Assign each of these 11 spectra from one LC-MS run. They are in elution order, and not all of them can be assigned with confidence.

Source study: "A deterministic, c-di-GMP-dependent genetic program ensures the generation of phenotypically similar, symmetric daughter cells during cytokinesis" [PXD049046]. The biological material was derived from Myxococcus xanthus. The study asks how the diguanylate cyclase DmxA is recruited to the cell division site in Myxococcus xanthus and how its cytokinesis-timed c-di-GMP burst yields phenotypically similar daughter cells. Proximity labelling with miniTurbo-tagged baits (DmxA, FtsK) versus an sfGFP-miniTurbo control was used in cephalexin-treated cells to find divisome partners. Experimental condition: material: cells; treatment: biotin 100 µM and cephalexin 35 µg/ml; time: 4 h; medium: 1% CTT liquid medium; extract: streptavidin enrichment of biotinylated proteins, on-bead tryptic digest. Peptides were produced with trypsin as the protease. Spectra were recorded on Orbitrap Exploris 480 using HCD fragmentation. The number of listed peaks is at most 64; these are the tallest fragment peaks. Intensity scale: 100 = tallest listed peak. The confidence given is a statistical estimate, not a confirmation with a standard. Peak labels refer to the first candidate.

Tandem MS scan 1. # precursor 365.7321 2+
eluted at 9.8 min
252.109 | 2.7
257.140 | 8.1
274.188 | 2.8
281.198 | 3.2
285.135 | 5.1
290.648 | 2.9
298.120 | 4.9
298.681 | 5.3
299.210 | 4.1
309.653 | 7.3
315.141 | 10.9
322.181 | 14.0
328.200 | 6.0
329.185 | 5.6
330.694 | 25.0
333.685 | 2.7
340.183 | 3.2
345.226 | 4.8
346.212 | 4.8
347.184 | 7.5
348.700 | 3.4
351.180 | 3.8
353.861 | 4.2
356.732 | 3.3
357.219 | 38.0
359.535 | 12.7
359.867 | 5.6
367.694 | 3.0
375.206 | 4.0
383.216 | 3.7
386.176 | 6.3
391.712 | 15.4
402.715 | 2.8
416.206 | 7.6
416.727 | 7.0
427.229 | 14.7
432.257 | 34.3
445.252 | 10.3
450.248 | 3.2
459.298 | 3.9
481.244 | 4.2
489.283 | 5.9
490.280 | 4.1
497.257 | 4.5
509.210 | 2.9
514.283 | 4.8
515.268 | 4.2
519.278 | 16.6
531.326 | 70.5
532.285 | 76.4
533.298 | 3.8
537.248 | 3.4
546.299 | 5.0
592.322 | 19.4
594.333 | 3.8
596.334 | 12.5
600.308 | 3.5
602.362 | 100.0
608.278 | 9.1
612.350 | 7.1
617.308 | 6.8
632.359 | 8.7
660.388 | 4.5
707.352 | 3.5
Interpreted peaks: 345.23 is y3; 432.26 is y4; 531.33 is y5; 602.36 is y6; 299.21 is b3; 328.20 is y3-17; 281.20 is b3-18; 356.73 is p-18^2; 357.22 is p-17^2
Ranked matches: {"KAVSLGR": 0.35}

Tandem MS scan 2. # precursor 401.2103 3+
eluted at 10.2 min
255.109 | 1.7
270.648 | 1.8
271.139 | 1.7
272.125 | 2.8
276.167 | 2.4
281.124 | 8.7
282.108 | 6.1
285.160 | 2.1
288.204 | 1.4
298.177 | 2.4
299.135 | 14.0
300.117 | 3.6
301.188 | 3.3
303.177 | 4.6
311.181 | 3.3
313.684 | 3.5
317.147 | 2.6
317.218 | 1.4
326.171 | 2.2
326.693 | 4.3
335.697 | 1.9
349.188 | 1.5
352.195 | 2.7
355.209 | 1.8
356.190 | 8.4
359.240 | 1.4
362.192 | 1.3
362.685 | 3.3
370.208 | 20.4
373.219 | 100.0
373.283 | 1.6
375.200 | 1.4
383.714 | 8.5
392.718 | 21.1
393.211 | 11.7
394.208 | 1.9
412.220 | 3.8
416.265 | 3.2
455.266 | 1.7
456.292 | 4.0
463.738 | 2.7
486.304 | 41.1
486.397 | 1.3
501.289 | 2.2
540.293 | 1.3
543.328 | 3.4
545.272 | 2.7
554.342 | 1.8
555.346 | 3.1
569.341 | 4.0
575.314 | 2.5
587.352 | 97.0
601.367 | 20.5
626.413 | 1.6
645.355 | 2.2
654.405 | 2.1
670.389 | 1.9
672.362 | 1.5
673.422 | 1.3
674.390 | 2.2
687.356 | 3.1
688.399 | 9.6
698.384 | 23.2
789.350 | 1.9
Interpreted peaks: none made
Ranked matches: no peptide assigned
Seems to contain ions of: NTTIPTR (2+, m/z 401.72): 276.17 is y2; 317.15 is b3; 373.22 is y3; 486.30 is y4; 587.35 is y5; 688.40 is y6

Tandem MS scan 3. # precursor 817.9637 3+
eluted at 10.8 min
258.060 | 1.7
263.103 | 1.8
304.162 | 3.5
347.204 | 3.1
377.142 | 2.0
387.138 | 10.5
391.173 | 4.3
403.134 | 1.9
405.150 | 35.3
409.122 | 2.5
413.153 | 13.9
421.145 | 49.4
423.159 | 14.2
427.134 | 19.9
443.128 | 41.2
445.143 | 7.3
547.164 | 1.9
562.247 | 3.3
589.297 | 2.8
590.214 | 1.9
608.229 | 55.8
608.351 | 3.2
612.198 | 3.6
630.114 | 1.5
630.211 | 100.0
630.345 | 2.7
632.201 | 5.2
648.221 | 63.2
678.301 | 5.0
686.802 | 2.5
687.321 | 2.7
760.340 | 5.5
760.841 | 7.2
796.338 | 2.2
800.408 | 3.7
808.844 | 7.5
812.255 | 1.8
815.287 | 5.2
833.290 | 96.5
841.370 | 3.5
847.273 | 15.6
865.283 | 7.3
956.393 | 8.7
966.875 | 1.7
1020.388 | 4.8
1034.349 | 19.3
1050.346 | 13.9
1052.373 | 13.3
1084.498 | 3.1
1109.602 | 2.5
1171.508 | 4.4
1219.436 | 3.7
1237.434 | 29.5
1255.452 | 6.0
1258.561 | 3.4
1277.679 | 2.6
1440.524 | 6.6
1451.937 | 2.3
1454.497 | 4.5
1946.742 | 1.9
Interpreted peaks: none made
Ranked matches: unassigned

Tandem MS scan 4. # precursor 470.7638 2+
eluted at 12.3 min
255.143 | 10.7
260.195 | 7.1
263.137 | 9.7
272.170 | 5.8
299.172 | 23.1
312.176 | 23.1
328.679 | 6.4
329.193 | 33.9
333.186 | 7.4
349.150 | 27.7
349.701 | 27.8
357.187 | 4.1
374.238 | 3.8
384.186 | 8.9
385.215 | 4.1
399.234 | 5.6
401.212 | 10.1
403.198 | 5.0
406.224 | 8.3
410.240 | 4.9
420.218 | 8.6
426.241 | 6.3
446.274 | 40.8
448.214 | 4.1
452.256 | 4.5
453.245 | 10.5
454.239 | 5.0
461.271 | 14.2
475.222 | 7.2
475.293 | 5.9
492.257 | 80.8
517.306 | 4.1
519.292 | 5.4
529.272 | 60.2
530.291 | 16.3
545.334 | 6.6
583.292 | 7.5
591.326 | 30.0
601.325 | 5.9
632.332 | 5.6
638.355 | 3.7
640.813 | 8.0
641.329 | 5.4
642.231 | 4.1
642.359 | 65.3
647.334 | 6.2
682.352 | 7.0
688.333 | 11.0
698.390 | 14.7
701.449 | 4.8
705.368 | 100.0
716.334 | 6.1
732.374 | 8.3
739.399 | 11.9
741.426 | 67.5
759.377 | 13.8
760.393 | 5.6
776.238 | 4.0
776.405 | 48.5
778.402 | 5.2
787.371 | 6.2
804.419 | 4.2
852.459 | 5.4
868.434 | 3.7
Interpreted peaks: 401.21 is y3; 529.27 is y5; 642.36 is y6; 741.43 is y7; 299.17 is b3; 384.19 is y3-17; 454.24 is y4-18; 852.46 is y8-17; 426.24 is y8-18^2; 452.26 is b5-17
Ranked matches: {"AQVLGAPER": 0.70}
Probably co-isolated: YANVYGPR (2+, m/z 470.24): 272.17 is y2; 329.19 is y3; 349.15 is b3; 492.26 is y4; 591.33 is y5; 705.37 is y6; 776.41 is y7

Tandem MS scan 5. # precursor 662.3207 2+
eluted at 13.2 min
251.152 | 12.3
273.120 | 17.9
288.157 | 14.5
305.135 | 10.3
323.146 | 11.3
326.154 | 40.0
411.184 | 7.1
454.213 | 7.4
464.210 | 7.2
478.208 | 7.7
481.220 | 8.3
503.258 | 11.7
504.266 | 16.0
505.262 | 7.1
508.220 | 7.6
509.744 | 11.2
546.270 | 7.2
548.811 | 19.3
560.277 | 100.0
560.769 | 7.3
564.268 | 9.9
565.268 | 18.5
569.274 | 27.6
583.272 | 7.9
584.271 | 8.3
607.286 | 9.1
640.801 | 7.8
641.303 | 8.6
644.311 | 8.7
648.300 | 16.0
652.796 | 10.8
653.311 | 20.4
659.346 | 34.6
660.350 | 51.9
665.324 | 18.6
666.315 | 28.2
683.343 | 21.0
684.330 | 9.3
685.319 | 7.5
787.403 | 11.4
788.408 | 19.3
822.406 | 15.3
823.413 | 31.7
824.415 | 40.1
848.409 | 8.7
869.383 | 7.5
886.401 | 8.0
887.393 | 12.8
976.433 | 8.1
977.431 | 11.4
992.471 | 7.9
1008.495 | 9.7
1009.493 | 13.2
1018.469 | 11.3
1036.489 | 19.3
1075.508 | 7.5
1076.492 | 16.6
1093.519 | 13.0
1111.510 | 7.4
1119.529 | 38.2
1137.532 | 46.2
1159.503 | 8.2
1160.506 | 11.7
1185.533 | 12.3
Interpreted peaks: 644.31 is y6; 976.43 is y9; 273.12 is y2-17; 653.31 is p-18^2
Ranked matches: {"LFSFQGPGAEDR": 0.45}

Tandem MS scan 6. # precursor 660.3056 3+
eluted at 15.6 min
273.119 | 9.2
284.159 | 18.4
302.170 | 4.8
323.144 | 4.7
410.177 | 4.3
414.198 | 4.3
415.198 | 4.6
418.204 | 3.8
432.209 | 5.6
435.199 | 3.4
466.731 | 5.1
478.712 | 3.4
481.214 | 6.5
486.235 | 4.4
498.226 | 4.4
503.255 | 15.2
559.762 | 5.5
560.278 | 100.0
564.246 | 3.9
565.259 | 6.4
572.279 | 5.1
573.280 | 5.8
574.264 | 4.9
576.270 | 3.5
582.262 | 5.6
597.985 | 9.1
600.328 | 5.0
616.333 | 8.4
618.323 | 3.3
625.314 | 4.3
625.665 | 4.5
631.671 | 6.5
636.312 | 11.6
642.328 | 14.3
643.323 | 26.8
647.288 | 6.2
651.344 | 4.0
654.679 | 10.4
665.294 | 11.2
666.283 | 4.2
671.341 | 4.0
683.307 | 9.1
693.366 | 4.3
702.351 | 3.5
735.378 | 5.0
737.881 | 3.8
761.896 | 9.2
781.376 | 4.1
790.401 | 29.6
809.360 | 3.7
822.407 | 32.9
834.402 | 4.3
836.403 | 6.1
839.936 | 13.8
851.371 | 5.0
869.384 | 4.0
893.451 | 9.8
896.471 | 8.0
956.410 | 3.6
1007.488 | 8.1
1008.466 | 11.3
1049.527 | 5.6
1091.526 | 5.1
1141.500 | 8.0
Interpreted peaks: none made
Ranked matches: none found

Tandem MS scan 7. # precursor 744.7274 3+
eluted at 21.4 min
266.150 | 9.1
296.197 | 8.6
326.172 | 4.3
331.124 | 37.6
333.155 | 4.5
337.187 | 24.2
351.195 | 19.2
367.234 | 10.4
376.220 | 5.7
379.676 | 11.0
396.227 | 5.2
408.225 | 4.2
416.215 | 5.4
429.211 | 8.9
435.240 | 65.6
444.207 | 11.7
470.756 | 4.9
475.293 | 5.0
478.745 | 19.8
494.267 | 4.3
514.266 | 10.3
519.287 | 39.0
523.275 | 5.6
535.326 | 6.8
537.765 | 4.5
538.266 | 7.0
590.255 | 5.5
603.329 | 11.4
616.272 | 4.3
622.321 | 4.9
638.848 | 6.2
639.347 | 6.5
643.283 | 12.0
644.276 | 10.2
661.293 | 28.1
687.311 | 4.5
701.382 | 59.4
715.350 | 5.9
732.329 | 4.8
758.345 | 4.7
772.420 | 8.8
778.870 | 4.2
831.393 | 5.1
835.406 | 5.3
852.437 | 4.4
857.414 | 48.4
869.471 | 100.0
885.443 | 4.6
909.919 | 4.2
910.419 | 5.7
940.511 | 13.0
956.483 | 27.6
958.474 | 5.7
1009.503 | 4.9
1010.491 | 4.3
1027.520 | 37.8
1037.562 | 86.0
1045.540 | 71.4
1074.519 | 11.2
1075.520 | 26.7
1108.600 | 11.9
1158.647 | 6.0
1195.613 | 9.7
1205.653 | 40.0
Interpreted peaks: none made
Ranked matches: no reliable match

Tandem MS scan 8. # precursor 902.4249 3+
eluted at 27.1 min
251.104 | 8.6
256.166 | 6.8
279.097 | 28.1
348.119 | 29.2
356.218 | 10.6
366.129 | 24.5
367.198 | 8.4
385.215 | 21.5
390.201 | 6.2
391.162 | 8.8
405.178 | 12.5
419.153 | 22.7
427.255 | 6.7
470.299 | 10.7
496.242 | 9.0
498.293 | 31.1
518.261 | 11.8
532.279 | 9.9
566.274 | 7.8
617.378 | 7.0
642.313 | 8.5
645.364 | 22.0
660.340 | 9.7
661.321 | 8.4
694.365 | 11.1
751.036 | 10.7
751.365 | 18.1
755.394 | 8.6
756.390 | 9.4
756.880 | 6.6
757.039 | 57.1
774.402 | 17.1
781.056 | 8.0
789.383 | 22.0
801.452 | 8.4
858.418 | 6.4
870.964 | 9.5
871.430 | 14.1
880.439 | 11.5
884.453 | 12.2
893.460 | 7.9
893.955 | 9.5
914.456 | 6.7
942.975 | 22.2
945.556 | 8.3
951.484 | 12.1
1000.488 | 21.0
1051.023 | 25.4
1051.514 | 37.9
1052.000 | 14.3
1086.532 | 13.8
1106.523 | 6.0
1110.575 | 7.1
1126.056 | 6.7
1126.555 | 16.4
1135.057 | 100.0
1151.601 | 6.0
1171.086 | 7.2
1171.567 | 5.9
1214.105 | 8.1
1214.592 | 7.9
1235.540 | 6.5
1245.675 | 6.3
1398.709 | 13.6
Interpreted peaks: none made
Ranked matches: unassigned

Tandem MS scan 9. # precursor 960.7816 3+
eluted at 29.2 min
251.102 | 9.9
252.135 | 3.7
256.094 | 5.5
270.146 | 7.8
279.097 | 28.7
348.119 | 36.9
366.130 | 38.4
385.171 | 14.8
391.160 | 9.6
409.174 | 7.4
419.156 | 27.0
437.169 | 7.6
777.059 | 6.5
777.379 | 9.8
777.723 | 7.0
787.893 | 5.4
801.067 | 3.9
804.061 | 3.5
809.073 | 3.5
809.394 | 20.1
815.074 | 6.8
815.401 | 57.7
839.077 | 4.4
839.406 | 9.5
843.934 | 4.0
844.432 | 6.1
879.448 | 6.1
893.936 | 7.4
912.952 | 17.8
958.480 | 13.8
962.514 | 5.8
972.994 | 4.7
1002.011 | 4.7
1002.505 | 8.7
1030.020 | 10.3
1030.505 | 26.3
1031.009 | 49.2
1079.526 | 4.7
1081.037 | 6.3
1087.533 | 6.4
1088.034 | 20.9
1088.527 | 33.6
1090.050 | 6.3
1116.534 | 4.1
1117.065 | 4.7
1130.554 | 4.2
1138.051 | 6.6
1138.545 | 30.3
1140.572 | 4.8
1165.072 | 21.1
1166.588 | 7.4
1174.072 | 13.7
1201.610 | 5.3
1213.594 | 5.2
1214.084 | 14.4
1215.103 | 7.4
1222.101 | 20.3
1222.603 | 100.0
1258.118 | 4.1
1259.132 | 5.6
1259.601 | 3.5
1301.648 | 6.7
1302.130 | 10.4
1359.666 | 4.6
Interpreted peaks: none made
Ranked matches: unassigned

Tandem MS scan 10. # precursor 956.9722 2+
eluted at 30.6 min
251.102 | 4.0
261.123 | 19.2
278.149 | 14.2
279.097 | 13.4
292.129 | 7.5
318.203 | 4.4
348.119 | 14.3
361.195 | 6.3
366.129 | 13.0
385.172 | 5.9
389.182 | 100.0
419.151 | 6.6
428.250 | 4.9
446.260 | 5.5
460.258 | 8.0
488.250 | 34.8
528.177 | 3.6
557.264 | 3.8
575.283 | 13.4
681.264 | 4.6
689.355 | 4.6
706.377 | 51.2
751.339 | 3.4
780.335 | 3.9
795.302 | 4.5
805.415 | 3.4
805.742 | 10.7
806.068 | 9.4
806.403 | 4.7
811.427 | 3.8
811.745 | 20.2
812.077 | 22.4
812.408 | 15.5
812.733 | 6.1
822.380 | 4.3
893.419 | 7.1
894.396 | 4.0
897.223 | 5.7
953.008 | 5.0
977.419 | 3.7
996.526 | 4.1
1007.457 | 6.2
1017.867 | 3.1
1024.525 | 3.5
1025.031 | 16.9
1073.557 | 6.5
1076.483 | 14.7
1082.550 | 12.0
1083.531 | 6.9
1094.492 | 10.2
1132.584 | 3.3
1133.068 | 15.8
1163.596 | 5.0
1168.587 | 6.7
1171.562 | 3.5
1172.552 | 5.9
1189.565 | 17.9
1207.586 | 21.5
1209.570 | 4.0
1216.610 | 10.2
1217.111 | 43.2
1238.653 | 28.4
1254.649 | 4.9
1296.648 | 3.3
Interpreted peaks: none made
Ranked matches: no confident match

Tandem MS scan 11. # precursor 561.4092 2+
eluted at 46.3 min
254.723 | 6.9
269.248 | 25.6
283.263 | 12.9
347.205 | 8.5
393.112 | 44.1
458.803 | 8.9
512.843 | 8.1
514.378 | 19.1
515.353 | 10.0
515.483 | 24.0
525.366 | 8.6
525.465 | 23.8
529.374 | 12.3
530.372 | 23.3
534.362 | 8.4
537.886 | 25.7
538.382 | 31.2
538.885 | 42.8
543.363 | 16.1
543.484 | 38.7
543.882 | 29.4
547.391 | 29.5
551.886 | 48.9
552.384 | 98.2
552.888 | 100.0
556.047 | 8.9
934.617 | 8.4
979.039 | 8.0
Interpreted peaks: none made
Ranked matches: unknown